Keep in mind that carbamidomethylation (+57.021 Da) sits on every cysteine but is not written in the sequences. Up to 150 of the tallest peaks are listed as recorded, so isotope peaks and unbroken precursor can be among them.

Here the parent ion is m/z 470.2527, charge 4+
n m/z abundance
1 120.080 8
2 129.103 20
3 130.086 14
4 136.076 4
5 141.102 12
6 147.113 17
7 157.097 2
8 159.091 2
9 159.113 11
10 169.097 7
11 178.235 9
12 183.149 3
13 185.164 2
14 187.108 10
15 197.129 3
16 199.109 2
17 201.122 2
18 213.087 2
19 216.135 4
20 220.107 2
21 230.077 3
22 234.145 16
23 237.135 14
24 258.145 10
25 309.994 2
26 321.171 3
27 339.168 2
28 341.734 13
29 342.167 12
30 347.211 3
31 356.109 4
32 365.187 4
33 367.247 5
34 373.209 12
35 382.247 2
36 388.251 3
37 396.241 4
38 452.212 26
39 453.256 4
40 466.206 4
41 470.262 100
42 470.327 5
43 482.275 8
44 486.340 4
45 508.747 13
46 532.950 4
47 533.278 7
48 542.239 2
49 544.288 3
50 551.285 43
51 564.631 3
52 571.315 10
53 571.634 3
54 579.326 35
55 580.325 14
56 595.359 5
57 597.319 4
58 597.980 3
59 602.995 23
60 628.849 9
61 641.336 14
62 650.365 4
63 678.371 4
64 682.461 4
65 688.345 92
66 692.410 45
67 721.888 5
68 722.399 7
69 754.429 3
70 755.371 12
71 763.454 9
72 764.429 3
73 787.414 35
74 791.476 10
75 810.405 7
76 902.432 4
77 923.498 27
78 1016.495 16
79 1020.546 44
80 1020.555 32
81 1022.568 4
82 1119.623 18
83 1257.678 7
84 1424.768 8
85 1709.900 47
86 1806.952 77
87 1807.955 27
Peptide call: APIRPDLVNDVHVSMSK
Estimated probability: 99%
Mass error: -0.7 ppm
Cleavages seen: 14 of 16
Order not fixed by the main ion series: R4-D6
Assignments: y1-H2O 129.103, y1-NH3 130.086, a2 141.102, y1 147.113, internal-VS-CO 159.113, b2 169.097, internal-VS 187.108, internal-PD 213.087, y2-H2O 216.135, internal-ND 230.077, y2 234.145, internal-VH 237.135, y3 365.187, internal-PIR 367.247, y4 452.212, internal-NDVH 466.206, internal-IRPD 482.275, y9++ 508.747, y14+++ 532.950, y5-H2O 533.278, y5 551.285, internal-PIRPD 579.326, internal-PIRPD M+1 580.325, y16+++ 602.995, b6 650.365, y6 688.345, internal-PIRPDL 692.410, b7 763.454, y7 787.414, y8 902.432, y9 1016.495, y15 1709.900, y16 1806.952, y16 M+1 1807.955

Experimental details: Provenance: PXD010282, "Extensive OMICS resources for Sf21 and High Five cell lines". Organisms in this study: Spodoptera frugiperda and Trichoplusia ni. Recorded for this sample: strain: High Five; material: cells; extract: tryptic peptides, high pH reversed-phase prefractionated; method: MaxQuant Andromeda peak list, HCD FTMS. Proteins were digested with trypsin. Processing: isotope clusters collapsed and converted to charge 1; other peaks left as measured.